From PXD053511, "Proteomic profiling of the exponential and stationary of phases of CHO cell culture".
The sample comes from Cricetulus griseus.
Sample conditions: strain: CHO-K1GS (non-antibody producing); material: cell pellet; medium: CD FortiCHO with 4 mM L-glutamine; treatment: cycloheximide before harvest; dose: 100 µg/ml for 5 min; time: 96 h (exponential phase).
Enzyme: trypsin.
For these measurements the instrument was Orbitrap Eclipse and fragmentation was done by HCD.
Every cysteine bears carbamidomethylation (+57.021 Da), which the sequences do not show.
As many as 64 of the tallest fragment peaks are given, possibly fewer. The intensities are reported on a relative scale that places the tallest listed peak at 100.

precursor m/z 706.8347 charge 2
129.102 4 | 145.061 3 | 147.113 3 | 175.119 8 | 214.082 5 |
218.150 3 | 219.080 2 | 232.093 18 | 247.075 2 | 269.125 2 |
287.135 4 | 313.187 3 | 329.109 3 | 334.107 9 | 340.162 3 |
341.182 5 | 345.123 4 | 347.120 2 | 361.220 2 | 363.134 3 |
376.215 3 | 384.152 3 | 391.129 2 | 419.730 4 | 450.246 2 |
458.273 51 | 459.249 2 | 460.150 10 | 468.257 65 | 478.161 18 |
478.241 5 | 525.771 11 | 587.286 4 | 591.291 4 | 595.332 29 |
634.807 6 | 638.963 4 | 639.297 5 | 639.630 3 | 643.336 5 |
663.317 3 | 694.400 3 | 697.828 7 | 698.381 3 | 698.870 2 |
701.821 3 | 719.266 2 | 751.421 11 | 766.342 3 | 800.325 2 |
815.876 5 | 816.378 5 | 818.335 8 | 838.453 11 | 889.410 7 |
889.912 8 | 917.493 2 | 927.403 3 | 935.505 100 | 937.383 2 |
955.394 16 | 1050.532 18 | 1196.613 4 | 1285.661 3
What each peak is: 175.12 y1 +R | 361.22 y3 +SV | 458.27 y4 +P | 595.33 y5 +H | 694.40 y6 +V | 751.42 y7 +G | 376.22 y7 2+ | 838.45 y8 +S | 419.73 y8 2+ | 935.51 y9 +P | 468.26 y9 2+ | 1050.53 y10 +D | 525.77 y10 2+ | 591.29 y11 2+ +M | 634.81 y12 2+ +S | 663.32 y13 2+ +G | 145.06 b2 +SG | 232.09 b3 +S | 363.13 b4 +M | 478.16 b5 +D | 719.27 b8 +PSG | 818.34 b9 +V | 955.39 b10 +H | 917.49 y9-H2O | 459.25 y9-H2O 2+ | 214.08 b3-H2O | 345.12 b4-H2O | 460.15 b5-H2O | 800.33 b9-H2O | 937.38 b10-H2O | 927.40 a10 | 697.83 prec-H2O 2+ | 219.08 internal SM | 247.08 internal MD | 334.11 internal SMD | 341.18 internal PSGV | 391.13 internal GSMD | 478.24 internal PSGVH
Sequences that fit:
  SGSMDPSGVHPSVR, probability 99%
Formula: C57H93N19O21S | Calculated mass: 1411.6514 Da | Precursor mass error: +2.4 ppm | Explained intensity: 83% | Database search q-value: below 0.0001 | Taxon: Cricetulus griseus | Precursor neutral mass: 1411.655 Da